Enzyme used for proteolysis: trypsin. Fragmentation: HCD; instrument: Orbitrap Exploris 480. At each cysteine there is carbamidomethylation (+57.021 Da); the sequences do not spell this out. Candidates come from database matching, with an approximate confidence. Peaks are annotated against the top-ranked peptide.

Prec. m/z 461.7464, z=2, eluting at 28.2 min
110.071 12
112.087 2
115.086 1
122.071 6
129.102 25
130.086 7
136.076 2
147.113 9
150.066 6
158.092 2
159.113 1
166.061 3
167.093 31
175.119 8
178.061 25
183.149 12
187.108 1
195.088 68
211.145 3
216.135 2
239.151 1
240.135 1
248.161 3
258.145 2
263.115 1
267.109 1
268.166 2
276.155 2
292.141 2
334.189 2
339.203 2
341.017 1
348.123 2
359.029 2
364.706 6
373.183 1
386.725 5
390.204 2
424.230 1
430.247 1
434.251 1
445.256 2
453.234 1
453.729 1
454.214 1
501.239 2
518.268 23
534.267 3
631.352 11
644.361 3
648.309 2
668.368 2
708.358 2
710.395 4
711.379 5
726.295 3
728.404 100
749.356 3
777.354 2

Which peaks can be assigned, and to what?
175.119 → y1
518.268 → y6
631.352 → y7
728.404 → y8
364.706 → y8(2+)
195.088 → b2
292.141 → b3
158.092 → y1-NH3
373.183 → y4-NH3
501.239 → y6-NH3
710.395 → y8-H2O
711.379 → y8-NH3
424.230 → y9-H2O(2+)
167.093 → a2
453.234 → precursor-NH3(2+)
183.149 → int(PI-CO)
211.145 → int(PI)
268.166 → int(PIG)
339.203 → int(PIGA)
110.071 → Imm-H
112.087 → Imm-R-NH3

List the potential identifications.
{"GHPIGASGAR": "confident"}

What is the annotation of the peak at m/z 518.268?
The peak at m/z 518.268 is y6: the last 6 residues (GASGAR), charge 1+.